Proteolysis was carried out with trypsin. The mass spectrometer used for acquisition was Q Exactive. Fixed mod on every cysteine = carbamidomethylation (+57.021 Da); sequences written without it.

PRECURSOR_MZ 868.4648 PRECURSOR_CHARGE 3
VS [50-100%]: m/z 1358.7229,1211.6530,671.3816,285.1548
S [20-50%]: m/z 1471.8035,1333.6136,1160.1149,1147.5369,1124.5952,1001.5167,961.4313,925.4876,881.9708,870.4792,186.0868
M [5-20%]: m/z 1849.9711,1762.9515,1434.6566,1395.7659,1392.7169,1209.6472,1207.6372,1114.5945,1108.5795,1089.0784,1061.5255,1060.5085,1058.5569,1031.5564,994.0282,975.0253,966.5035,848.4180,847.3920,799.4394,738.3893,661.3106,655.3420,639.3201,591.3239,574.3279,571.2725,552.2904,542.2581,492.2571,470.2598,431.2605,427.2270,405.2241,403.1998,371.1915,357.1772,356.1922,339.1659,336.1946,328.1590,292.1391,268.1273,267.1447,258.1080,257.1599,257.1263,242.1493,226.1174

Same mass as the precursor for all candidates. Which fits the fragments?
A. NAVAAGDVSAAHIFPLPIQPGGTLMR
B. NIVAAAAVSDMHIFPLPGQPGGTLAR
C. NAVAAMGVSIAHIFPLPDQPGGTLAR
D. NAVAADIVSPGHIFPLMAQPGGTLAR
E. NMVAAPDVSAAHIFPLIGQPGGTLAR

Choice D, NAVAADIVSPGHIFPLMAQPGGTLAR.

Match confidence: 0.99
Labelled peaks: 574.3279: y6; 671.3816: y7; 336.1946: y7^2; 799.4394: y8; 870.4792: y9; 1001.5167: y10; 1114.5945: y11; 1211.6530: y12; 1358.7229: y13; 1471.8035: y14; 1762.9515: y17; 881.9708: y17^2; 1849.9711: y18; 925.4876: y18^2; 975.0253: y19^2; 1031.5564: y20^2; 1089.0784: y21^2; 1124.5952: y22^2; 1160.1149: y23^2; 1209.6472: y24^2; 186.0868: b2; 285.1548: b3; 356.1922: b4; 427.2270: b5; 542.2581: b6; 655.3420: b7; 1392.7169: b14; 492.2571: y10-H2O^2; 966.5035: y19-NH3^2; 267.1447: b3-H2O; 268.1273: b3-NH3; 339.1659: b4-NH3; 257.1599: a3; 226.1174: internal QP; 242.1493: internal AVA; 258.1080: internal AAD; 292.1391: internal PGH; 357.1772: internal VAAD; 371.1915: internal AADI; 405.2241: internal PGHI; 552.2904: internal PGHIF
Probably mixed in: GLMTWSVNWDDGLNK [z=2] - 403.1998: b4; 431.2605: y4; 661.3106: y6; 847.3920: y7; 961.4313: y8; 1060.5085: y9; 1147.5369: y10; 1333.6136: y11; 1434.6566: y12